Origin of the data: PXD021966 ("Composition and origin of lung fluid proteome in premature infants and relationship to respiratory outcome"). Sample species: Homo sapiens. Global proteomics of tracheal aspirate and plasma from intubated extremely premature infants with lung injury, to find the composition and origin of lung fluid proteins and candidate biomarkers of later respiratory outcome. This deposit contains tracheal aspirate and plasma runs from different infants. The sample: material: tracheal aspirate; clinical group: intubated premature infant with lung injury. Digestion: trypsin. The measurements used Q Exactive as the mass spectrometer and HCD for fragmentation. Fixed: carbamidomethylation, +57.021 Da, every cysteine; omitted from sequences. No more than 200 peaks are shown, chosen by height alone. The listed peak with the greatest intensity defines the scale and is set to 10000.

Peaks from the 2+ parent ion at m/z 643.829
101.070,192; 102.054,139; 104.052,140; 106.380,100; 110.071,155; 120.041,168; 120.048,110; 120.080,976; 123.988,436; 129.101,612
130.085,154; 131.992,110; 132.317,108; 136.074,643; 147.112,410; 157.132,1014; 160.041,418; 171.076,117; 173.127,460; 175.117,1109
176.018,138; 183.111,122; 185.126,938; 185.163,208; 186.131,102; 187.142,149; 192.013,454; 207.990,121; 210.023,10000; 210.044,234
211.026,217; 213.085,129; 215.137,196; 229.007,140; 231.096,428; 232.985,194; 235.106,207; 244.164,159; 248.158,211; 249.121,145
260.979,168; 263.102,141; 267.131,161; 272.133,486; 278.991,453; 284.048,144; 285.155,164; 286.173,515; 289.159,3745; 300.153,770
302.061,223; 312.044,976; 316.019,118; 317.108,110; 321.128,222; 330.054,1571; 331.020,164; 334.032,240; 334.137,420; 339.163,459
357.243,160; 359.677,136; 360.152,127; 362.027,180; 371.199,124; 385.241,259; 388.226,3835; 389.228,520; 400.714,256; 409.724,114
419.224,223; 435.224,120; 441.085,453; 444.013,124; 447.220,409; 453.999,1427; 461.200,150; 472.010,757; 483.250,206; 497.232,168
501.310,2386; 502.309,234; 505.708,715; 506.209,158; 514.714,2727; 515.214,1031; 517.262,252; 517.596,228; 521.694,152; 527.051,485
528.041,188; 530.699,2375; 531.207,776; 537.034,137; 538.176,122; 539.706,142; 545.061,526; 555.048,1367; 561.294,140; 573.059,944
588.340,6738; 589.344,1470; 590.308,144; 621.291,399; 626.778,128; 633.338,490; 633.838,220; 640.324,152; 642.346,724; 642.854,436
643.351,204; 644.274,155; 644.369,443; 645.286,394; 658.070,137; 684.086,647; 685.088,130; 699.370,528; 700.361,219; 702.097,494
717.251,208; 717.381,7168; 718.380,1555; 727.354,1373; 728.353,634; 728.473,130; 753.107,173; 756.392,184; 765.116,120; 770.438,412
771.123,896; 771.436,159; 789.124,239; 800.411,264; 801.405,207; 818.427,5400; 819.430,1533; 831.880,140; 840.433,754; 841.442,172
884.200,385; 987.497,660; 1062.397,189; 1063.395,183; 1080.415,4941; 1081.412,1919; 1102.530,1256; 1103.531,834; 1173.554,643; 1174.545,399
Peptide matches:
  IADFLSTYQTK - 90%
PTMs: none | Formula: C59H91N13O19 | Intensity explained: 12% | Bond coverage: 8 of 10 | From protein: Fibrinogen gamma chain (FGG, P02679) | Organism: Homo sapiens | Observed mass: 1285.643 Da | Stretches of unproven order: T7-Q9
Assigned peaks: 727.354 -> y6, 1102.530 -> y9, 157.132 -> a2, 120.080 -> Imm-F, 185.126 -> b2, 1103.531 -> y9+i, 300.153 -> b3, 840.433 -> y7, 987.497 -> y8, 136.074 -> Imm-Y, 1173.554 -> y10, 728.353 -> y6+i, 129.101 -> y1-H2O, 147.112 -> y1, 447.220 -> b4, 419.224 -> a4, 248.158 -> y2, 101.070 -> Imm-Q, 841.442 -> y7+i, 130.085 -> y1-NH3, 640.324 -> y5, 186.131 -> b2+i